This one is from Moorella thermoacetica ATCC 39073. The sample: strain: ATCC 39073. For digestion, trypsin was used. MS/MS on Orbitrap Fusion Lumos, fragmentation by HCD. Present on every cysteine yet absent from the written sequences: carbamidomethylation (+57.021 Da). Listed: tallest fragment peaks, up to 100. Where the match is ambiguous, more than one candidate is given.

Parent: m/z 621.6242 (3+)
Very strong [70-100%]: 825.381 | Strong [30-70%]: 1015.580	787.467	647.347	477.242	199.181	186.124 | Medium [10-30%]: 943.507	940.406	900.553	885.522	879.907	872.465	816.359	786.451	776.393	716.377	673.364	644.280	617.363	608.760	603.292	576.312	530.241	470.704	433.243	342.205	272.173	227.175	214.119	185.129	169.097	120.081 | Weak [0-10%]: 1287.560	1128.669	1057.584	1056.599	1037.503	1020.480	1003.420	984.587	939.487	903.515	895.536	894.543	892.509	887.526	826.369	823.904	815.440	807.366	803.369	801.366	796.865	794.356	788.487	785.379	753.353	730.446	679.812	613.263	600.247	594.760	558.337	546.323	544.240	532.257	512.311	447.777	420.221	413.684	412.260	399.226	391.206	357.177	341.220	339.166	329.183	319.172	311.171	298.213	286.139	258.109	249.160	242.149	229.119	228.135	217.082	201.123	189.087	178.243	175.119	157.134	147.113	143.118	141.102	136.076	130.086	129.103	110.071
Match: NVGSFAIDNFEAVGTSGR with a sodium ion in place of a proton (+21.982 Da); the site is not settled
Probability correct: 90%
Runners-up: none
Protein match: Copper amine oxidase-like protein (Moth_2343, Q2RG10) | Precursor neutral mass: 1861.851 Da
Peak annotations: 175.119 -> y1; 319.172 -> y3; 420.221 -> y4; 477.242 -> y5; 576.312 -> y6; 647.347 -> y7; 776.393 -> y8; 1037.503 -> y10; 679.812 -> y13^2; 753.353 -> y14^2; 796.865 -> y15^2; 825.381 -> y16^2; 214.119 -> b2; 826.369 -> b8; 940.406 -> b9; 1287.560 -> b12; 1020.480 -> y10-NH3; 186.124 -> a2; 228.135 -> AVG internal; 329.183 -> AVGT internal; 357.177 -> EAVG internal; 120.081 -> Imm-F